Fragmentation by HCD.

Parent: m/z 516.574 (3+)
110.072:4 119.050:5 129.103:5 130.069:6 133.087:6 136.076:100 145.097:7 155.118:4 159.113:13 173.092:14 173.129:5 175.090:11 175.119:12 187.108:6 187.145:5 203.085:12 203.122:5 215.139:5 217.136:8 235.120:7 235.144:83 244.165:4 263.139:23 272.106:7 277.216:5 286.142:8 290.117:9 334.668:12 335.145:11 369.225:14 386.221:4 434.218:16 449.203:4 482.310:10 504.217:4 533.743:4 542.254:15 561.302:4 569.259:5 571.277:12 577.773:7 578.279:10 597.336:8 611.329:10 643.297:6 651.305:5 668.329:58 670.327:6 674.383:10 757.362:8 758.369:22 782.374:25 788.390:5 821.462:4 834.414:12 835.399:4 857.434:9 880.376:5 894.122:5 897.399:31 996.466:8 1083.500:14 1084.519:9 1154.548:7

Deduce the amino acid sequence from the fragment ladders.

The 3+ precursor ion, m/z 516.574, has neutral mass 1546.700 Da.

Series: y; read from: C-terminus; start: water plus a proton (19.018):
y1 175.119: +156.101 = R
y3 434.218: +259.099 = a mass that would fit C(+57.02) + V, or M + Q
y4 571.277: +137.059 = H
y5 668.329: +97.052 = P
y6 782.374: +114.045 = N
y7 897.399: +115.025 = D
y8 996.466: +99.067 = V
y9 1083.500: +87.034 = S
y10 1154.548: +71.048 = A
Gap between the last y ion and the whole peptide (MH+): 393.16 = a gap, not read here

The steps fix [393.16 Da]ASVDNPH[259.099 Da]R, where a mass stands for residues that they leave open.

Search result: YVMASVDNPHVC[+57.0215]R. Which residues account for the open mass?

393.16 = YVM (calculated 393.172)
259.099 = VC[+57.0215] (calculated 259.099)
The whole peptide comes to 1546.702 Da, against 1546.700 measured.

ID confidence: 0.99
Peaks accounted for:
  110.07 imm H
  136.08 imm Y
  159.11 int SV-CO
  175.09 int MA-CO
  175.12 y1
  187.11 int SV
  203.09 int MA
  235.12 int PH
  235.14 a2
  263.14 b2
  272.11 int MAS-H2O
  286.14 y4 2+
  290.12 int MAS
  334.67 y5 2+
  434.22 y3
  449.20 y7 2+
  533.74 y9-NH3 2+
  542.25 y9 2+
  569.26 y10-NH3 2+
  571.28 y4
  577.77 y10 2+
  578.28 y10 2+ 13C
  643.30 y11 2+
  668.33 y5
  782.37 y6
  897.40 y7
  996.47 y8
  1083.50 y9
  1154.55 y10